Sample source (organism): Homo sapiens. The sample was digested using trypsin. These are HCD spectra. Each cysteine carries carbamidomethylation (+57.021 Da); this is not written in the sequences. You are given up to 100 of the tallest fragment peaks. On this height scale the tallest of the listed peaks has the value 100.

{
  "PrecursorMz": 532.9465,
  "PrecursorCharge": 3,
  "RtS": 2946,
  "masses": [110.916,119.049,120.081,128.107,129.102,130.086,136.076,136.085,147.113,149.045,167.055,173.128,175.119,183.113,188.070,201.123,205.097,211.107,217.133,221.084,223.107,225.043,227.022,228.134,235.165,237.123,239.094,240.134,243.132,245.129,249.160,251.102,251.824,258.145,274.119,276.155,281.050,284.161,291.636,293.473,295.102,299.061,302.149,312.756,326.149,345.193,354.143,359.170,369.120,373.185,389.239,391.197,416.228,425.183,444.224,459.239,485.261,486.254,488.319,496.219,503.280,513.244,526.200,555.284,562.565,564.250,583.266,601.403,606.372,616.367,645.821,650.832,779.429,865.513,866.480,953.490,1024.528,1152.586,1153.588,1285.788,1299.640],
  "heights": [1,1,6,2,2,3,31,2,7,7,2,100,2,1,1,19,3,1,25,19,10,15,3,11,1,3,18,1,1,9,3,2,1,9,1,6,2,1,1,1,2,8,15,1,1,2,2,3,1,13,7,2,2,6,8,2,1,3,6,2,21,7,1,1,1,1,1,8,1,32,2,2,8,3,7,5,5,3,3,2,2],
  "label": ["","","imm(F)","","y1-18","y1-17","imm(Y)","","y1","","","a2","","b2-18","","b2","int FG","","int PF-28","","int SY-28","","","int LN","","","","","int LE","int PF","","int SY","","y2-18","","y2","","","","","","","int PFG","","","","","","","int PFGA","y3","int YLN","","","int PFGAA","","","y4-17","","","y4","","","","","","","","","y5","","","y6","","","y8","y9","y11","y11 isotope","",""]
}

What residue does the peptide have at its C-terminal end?
Lysine, symbol K.

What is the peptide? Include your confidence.
SLPFGAASSYLNLEK, 99%

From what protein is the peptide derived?
Cyclin-dependent kinase 15 (CDK15, Q96Q40), residues 94 to 108.

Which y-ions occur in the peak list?
y1, y2, y3, y4, y5, y6, y8, y9 and y11.